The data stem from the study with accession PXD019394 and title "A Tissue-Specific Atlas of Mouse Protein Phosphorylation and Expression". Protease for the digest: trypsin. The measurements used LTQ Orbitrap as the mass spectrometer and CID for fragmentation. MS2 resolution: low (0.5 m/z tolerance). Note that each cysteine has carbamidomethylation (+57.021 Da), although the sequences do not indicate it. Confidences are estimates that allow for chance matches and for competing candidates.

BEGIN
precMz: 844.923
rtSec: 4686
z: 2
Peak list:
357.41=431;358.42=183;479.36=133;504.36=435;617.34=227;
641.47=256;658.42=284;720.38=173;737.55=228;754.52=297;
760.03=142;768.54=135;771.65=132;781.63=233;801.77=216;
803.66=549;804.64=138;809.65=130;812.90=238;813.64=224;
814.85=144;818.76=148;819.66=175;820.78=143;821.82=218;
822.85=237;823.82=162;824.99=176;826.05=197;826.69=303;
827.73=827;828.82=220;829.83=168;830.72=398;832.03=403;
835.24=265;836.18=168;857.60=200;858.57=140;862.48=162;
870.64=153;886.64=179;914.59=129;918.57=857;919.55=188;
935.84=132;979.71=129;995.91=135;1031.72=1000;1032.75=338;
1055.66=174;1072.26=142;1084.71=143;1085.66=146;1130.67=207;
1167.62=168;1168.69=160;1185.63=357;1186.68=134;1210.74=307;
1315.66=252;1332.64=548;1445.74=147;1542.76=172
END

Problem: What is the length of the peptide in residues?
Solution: A total of 14 residues.

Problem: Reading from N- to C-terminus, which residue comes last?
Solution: Lysine, K.

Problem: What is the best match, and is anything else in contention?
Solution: NENSNVLDWLM[+15.9949]PLK [very high]

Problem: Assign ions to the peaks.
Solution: 357.41 -> y3, 504.36 -> y4, 617.34 -> y5, 658.42 -> b6, 754.52 -> b7-17, 803.66 -> y6, 804.64 -> y6 13C, 918.57 -> y7, 919.55 -> y7 13C, 1031.72 -> y8, 1032.75 -> y8 13C, 1130.67 -> y9, 1167.62 -> b10-18, 1185.63 -> b10, 1186.68 -> b10 13C, 1315.66 -> b11-17, 1332.64 -> b11, 1445.74 -> y12, 1542.76 -> b13

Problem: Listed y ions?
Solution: y3, y4, y5, y6, y7, y8, y9 and y12.

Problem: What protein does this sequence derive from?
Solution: Sacsin (Sacs, Q9JLC8), residues 1027 to 1040.

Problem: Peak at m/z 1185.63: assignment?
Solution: mz=1185.63; ion=b10; description=the first 10 residues (NENSNVLDWL), charge 1+